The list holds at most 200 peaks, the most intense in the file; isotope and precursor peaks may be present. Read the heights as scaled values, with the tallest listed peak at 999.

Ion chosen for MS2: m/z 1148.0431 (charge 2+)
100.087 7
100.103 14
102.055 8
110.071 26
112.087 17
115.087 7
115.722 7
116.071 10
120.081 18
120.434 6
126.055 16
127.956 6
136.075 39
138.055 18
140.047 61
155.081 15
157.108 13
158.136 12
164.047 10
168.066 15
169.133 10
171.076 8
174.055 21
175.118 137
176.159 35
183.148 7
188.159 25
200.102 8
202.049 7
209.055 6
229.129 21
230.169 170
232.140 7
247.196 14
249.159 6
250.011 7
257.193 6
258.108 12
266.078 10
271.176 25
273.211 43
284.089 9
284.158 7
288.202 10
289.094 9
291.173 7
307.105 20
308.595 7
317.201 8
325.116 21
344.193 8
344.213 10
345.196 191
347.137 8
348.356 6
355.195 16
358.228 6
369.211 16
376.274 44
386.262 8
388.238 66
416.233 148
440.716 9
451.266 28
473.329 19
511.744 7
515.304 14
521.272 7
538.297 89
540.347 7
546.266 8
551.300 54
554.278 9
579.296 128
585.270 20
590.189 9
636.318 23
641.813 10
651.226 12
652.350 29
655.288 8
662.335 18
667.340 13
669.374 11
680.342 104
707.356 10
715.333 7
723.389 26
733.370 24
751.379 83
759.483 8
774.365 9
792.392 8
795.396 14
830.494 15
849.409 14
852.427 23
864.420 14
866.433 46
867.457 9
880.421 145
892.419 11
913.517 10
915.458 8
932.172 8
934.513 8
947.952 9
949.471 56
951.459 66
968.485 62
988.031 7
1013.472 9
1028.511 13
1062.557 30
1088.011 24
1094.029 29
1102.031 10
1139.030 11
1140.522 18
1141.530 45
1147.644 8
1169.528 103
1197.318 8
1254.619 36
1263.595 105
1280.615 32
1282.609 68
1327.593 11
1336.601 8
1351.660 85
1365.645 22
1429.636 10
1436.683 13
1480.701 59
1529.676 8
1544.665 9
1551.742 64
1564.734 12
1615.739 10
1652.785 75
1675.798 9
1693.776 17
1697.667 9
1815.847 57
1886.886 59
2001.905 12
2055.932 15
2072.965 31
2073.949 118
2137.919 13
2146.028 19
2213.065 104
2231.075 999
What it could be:
- (+229.16)-DAYTAEAW(+31.99)IM(+15.99)AQESYLR (probable)
PTMs: a TMT 6/10/11-plex tag on the N-terminus, dioxidation on W8 and oxidation on M10 | Matched intensity: 50% | Bond coverage: 16 of 16 | From protein: Spectrin beta chain (NEMVEDRAFT_v1g165235, A7S1C0) | Organism: Nematostella vectensis | Residues whose order the peaks leave open: none
Marked peaks: 345.196 b1, 230.169 cleaved tag, 416.233 b2, 880.421 b6, 175.118 y1, 579.296 b3, 680.342 b4, 1169.528 b8, 538.297 y4, 1351.660 y11-CH4SO, 751.379 b5, 1652.785 y14-CH4SO, 1282.609 b9, 388.238 a2, 951.459 b7, 1551.742 y13-CH4SO, 1480.701 y12-CH4SO, 1886.886 y16-CH4SO, 1815.847 y15-CH4SO, 949.471 y8-CH4SO, 551.300 a3, 866.433 y7, 1141.530 a8, 136.075 Imm-Y, 1254.619 a9, 1280.615 y10-CH4SO, 1062.557 y9-CH4SO, 652.350 a4, 451.266 y3, 723.389 a5, 271.176 y2-NH3, 733.370 b5-H2O, 852.427 a6, 1365.645 b10-CH4SO, 662.335 b4-H2O, 112.087 Imm-R-NH3, 1693.776 b13-CH4SO, 849.409 y7-NH3, 795.396 y6, 667.340 y5, 1436.683 b11-CH4SO, 157.108 y1-H2O, 1564.734 b12-CH4SO, 1139.030 precursor-H2O^2+, 1327.593 y10-NH3, 288.202 y2, 1429.636 b10, 1615.739 y13, 1013.472 y8, 317.201 a1, 347.137 M(+15.99)AQ internal, 102.055 Imm-E, 521.272 y4-NH3

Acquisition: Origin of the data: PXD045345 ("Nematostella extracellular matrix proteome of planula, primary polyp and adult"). The sample was sourced from Nematostella vectensis. Proteolytic enzyme: trypsin. The data come from Q Exactive.